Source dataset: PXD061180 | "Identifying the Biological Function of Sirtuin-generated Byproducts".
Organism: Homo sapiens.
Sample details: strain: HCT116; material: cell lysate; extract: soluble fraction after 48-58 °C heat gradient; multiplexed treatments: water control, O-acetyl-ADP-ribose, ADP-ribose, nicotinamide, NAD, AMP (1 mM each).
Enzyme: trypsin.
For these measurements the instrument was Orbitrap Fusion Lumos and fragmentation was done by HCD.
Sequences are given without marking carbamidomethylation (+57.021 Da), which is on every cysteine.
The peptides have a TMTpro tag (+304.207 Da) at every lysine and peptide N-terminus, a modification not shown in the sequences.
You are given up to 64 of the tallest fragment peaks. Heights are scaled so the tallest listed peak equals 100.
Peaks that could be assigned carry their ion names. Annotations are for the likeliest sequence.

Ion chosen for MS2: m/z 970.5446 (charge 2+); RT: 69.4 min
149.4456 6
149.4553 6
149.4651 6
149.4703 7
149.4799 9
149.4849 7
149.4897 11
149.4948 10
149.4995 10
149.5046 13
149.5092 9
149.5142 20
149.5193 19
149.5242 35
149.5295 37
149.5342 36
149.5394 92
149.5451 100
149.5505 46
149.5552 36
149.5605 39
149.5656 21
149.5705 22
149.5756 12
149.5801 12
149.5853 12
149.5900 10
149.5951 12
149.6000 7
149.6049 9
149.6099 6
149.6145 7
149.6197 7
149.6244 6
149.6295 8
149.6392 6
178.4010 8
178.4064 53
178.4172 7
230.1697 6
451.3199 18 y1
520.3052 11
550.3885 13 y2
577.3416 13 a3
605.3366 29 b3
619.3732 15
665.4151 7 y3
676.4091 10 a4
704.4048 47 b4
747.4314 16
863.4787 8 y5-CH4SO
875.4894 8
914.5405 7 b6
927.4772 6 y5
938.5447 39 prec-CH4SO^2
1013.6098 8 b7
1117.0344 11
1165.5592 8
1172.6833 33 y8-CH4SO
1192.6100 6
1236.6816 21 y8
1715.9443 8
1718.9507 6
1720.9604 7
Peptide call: GGWVPLVM[Oxidation]DDVK, 0.90
Formula: C76[13C]14H144N16[15N]4O24S; Calculated mass: 1939.0734 Da; Bond coverage: 7 of 11; Protein match: Host cell factor 1 (HCFC1, P51610); Position in protein: 271-282; Taxon: Homo sapiens; Neutral mass: 1939.075 Da; Residues whose order the peaks leave open: G1-W3, P5-L6, M8-D9